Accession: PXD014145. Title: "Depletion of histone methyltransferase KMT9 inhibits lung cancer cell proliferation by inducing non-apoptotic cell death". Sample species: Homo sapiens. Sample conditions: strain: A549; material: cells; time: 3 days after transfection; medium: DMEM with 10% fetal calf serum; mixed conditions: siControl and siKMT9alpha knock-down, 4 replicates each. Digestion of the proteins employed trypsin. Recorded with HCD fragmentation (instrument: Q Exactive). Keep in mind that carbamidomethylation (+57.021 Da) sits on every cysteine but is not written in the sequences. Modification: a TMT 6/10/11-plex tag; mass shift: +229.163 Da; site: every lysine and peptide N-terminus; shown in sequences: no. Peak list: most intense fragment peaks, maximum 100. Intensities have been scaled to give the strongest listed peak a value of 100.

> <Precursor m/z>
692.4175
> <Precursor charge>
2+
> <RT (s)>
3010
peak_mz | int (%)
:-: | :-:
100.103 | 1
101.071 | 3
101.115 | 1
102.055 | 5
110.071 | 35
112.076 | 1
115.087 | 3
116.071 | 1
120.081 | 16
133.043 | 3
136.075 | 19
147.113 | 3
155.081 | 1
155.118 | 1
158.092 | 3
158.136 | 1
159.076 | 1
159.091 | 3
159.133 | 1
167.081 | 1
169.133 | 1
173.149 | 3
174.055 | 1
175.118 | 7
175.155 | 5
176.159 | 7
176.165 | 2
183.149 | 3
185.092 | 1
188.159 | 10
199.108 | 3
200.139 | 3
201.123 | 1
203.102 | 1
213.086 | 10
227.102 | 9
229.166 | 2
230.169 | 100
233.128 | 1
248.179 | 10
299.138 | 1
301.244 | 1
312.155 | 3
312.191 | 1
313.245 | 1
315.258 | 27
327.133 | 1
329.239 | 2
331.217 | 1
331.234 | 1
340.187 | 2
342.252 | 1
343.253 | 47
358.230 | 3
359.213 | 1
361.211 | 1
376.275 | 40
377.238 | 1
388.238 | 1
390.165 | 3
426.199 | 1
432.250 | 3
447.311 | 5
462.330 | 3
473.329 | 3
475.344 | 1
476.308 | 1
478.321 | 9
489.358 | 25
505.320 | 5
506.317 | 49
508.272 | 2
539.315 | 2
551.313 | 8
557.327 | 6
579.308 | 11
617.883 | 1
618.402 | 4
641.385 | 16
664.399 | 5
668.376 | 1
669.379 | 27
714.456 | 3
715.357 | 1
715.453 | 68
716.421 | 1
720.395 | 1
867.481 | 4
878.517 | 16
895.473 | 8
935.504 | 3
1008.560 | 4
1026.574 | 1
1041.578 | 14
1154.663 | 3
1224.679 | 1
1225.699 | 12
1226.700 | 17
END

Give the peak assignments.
{"y1": 376.275, "y2": 489.358, "y3": 618.402, "y4": 715.453, "y4 2+": 358.230, "y5": 878.517, "y6": 1041.578, "b1": 343.253, "b2": 506.317, "b3": 669.379, "b5": 895.473, "b6": 1008.560, "a1": 315.258, "a2": 478.321, "a3": 641.385, "a5": 867.481, "int. PE-CO": 199.108, "int. PE": 227.102, "int. YY-CO": 299.138, "int. YY": 327.133, "int. PEI": 340.187, "int. YPE": 390.165, "immonium E": 102.055, "immonium Y": 136.075, "tag ion": 230.169}

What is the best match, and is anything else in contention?
LYYPEIK (confidence 99%)